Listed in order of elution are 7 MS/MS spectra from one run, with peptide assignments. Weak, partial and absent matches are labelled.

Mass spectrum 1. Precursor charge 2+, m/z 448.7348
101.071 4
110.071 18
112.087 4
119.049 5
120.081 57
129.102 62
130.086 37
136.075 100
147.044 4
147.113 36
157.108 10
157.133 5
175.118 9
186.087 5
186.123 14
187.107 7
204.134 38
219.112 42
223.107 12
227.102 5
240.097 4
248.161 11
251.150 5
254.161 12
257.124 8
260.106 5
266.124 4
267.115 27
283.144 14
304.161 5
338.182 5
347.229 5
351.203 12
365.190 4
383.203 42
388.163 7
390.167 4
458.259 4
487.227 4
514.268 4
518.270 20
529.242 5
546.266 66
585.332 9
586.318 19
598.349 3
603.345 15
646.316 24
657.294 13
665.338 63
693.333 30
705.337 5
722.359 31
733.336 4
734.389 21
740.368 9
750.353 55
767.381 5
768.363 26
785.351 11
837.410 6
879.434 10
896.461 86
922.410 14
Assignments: y1 (147.113); y2 (204.134); y3 (351.203); y4 (514.268); b2 (254.161); b3 (383.203); b4 (546.266); b5 (693.333); b6 (750.353); y1-18 (129.102); y1-17 (130.086); y2-18 (186.123); y2-17 (187.107); b3-18 (365.190); b4-17 (529.242); b6-17 (733.336); a4 (518.270); a5 (665.338); a6 (722.359); precursor (896.461); internal PE (227.102); internal PEY (390.167); R-17 immonium (112.087); F immonium (120.081); Y immonium (136.075)
Top candidate: RPEYFGK
Conf.: 99%
Monoisotopic mass: 895.4552 Da
Error: -0.2 ppm
Bond coverage: 5 of 6
Order not fixed by the main ion series: R1-P2

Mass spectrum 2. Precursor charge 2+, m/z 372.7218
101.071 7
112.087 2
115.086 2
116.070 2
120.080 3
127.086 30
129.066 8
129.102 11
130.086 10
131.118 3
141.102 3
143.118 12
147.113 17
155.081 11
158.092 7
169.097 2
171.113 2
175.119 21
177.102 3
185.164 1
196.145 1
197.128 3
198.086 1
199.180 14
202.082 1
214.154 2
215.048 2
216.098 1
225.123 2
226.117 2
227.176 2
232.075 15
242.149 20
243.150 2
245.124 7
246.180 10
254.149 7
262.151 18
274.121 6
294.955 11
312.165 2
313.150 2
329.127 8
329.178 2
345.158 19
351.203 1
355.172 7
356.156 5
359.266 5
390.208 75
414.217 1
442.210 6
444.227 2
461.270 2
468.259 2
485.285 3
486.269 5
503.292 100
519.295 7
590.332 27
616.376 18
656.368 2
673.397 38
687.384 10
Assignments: y1 (175.119); y2 (262.151); y3 (390.208); y4 (503.292); y5 (616.376); y6 (673.397); b2 (129.066); b3 (242.149); y1-17 (158.092); y2-17 (245.124); y4-18 (485.285); y4-17 (486.269); y6-17 (656.368); a2 (101.071); a3 (214.154); internal GL-28 (143.118); internal GL (171.113); internal QS-18 (198.086); internal LI-28 (199.180); internal QS (216.098); internal LI (227.176); R-17 immonium (112.087)
Top candidate: AGLIQSR
Conf.: 50%
Other candidates: AGLLQSR 50%
The sequence fits with Ile and with Leu.

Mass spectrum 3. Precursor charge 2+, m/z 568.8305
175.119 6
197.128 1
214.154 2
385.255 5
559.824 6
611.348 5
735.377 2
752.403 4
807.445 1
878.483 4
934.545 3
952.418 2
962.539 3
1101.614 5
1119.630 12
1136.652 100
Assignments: y1 (175.119); y3 (385.255); y5 (611.348); b7 (752.403); b9 (962.539); y7-17 (807.445); y8-17 (878.483); b7-17 (735.377); a2 (214.154); a9 (934.545); precursor-18^2 (559.824); precursor (1136.652)
Top candidate: QLAGRPEPLR
Conf.: 90%
Monoisotopic mass: 1135.6462 Da
Error: +0.2 ppm
Bond coverage: 3 of 9
Order not fixed by the main ion series: Q1-R5, P6-E7, P8-L9

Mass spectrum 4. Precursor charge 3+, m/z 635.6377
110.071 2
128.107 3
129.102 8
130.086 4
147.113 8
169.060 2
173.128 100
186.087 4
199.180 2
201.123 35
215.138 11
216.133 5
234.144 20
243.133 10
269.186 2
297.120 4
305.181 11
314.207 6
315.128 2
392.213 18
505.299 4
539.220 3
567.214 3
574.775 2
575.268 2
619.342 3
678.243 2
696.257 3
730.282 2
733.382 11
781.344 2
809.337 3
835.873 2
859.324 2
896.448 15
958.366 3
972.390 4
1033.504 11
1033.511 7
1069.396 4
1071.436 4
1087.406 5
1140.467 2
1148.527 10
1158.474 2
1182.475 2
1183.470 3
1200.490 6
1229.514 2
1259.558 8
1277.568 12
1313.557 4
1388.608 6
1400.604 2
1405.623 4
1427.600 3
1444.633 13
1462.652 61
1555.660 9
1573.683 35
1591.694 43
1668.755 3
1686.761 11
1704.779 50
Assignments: y1 (147.113); y2 (234.144); y3 (305.181); y4 (392.213); y5 (505.299); y6 (619.342); y7 (733.382); y8 (896.448); y9 (1033.504); y10 (1148.527); y11 (1277.568); y12 (1405.623); y13 (1462.652); y14 (1591.694); y15 (1704.779); b2 (201.123); b3 (314.207); b12 (1400.604); y1-18 (129.102); y1-17 (130.086); y2-18 (216.133); y11-18 (1259.558); y12-17 (1388.608); y13-18 (1444.633); y14-18 (1573.683); y15-18 (1686.761); a2 (173.128); internal GQ (186.087); internal LE-28 (215.138); internal LE (243.133); internal EGQ-18 (297.120); internal EGQ (315.128); H immonium (110.071)
Top candidate: SLLEGQEDHYNNLSASK
Conf.: 99%
Monoisotopic mass: 1903.8912 Da
Error: +0.0 ppm
Bond coverage: 15 of 16
Order not fixed by the main ion series: S1-L2

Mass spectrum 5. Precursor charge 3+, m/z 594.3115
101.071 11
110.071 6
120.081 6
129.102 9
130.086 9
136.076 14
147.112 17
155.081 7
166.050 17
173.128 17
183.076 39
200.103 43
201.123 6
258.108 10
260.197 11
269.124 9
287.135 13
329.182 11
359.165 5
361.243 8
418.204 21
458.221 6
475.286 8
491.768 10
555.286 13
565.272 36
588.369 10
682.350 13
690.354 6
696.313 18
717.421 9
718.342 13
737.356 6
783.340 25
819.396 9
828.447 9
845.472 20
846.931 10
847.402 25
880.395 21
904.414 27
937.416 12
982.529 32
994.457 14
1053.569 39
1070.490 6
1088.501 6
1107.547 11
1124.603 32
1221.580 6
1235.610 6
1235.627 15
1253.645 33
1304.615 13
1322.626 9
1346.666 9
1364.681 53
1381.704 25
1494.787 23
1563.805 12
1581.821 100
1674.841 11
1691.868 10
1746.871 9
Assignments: y1 (147.112); y2 (260.197); y3 (361.243); y4 (475.286); y5 (588.369); y7 (845.472); y8 (982.529); y8^2 (491.768); y9 (1053.569); y10 (1124.603); y11 (1253.645); y12 (1381.704); y13 (1494.787); y14 (1581.821); b2 (200.103); b3 (287.135); y1-18 (129.102); y1-17 (130.086); y7-17 (828.447); y11-18 (1235.627); y12-17 (1364.681); y12-18^2 (682.350); y14-18 (1563.805); y15-18 (1691.868); y15-17^2 (846.931); b2-17 (183.076); b3-18 (269.124); internal SL-28 (173.128); internal SL (201.123); internal QE (258.108); internal QSL (329.182); internal SLQE (458.221); Q immonium (101.071); H immonium (110.071)
Top candidate: AQSLQEAAHQELNTLK
Conf.: 99%
Monoisotopic mass: 1779.9115 Da
Error: +0.6 ppm
Bond coverage: 13 of 15
Order not fixed by the main ion series: A1-Q2, Q10-E11

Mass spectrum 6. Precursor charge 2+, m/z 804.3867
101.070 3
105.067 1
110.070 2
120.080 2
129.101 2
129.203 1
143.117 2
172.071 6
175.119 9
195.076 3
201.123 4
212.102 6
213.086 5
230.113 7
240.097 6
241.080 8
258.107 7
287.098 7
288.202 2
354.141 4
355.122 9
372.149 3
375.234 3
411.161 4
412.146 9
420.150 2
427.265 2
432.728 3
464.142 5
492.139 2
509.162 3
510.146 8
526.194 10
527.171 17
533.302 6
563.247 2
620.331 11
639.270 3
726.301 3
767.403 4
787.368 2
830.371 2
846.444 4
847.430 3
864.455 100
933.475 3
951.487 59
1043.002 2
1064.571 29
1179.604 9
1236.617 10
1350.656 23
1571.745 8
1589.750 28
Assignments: y1 (175.119); y2 (288.202); y3 (375.234); y5 (533.302); y6 (620.331); y7 (767.403); y8 (864.455); y8^2 (432.728); y9 (951.487); y10 (1064.571); y11 (1179.604); y12 (1236.617); y13 (1350.656); b2 (258.107); b3 (372.149); y8-18 (846.444); y8-17 (847.430); y9-18 (933.475); b2-18 (240.097); b2-17 (241.080); b3-18 (354.141); b3-17 (355.122); b4-18 (411.161); b4-17 (412.146); b5-18 (526.194); b5-17 (527.171); b6-18 (639.270); b7-18 (726.301); a1 (101.070); a2 (230.113); internal NG (172.071); internal LS (201.123); internal NGD (287.098); F immonium (120.080)
Top candidate: QENGDLSPFSGTSLR
Conf.: 99%
Monoisotopic mass: 1606.7587 Da
Error: +0.1 ppm
Bond coverage: 12 of 14
Order not fixed by the main ion series: Q1-E2, G11-T12

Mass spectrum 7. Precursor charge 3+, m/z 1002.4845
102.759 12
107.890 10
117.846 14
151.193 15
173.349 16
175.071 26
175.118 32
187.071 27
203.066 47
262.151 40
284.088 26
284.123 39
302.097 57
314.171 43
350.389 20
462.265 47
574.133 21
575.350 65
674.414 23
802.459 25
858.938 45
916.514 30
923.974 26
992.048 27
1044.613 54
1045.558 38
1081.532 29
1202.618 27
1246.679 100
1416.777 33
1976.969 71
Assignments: y1 (175.118); y2 (262.151); y4 (462.265); y5 (575.350); y6 (674.414); y8 (916.514); y9 (1044.613); y11 (1246.679); y13 (1416.777); y16^2 (858.938); y18 (1976.969); b2 (203.066); b3-18 (284.123); a2 (175.071); internal GE (187.071); internal DGE-18 (284.088); internal DGE (302.097); internal LEA (314.171)
Top candidate: DSVDGELEALMENGEGLSDKNQVLSLSR
Conf.: 90%
Monoisotopic mass: 3004.4295 Da
Error: +0.7 ppm
Bond coverage: 12 of 27
Order not fixed by the main ion series: D1-S2, V3-L10, M11-E12, N13-E15, G16-L17, S18-D19, N21-Q22, S25-L26

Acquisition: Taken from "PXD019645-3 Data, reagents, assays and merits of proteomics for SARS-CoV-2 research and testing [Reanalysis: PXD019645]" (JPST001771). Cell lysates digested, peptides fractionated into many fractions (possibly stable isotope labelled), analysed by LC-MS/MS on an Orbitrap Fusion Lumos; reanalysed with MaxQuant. Conditions of this sample: material: cells. The protease used was trypsin. Acquisition was done on Orbitrap Fusion Lumos.